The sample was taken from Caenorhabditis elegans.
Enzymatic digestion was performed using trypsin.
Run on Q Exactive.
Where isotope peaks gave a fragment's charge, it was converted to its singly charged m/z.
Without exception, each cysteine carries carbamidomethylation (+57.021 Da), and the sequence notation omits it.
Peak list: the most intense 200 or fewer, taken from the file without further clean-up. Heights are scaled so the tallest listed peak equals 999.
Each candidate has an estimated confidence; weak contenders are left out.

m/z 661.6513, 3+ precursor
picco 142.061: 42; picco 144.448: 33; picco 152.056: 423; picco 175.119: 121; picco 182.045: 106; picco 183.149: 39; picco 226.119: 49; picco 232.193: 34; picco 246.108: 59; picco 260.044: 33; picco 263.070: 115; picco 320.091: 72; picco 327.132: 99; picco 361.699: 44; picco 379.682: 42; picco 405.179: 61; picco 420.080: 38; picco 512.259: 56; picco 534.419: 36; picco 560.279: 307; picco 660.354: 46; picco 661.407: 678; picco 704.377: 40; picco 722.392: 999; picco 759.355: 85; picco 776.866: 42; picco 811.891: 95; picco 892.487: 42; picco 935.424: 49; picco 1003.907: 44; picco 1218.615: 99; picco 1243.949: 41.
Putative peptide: DM[Oxidation]GIAFNPNDAVPIAEHR (good)
Modifications: oxidation on M2
Calculated monoisotopic mass: 1981.9316 Da
Precursor error: +0.2 ppm
Matched intensity: 39%
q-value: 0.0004
Observed mass: 1981.932 Da
Order taken from the database: D1-M2, I4-N7, P8-D10, A11-V12, P13-I14, A15-H17
Explained peaks: y1 (175.119); b2 (263.070); b3 (320.091); y6^2 (361.699); y4 (512.259); y6-H2O (704.377); y6 (722.392); y8 (892.487); y11 (1218.615)